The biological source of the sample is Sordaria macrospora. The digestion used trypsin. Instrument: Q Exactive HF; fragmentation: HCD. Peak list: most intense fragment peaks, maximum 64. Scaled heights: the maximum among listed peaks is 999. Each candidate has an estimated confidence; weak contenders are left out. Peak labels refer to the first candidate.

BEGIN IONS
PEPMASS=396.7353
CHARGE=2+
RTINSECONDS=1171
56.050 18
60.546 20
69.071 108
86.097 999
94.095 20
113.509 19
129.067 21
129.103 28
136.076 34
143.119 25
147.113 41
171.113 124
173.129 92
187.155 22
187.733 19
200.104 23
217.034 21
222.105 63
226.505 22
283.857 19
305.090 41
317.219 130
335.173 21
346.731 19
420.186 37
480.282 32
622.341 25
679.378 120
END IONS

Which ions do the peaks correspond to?
y1 +K (147.113); y3 +GI (317.219); y4 +Y (480.282); y7 +GAA (679.378); b2 +IG (171.113); y1-H2O (129.103); a2 (143.119); internal GA (129.067); internal GAA (200.104); immonium L/I (86.097); immonium Y (136.076)

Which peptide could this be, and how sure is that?
- IGAAYGIK: very high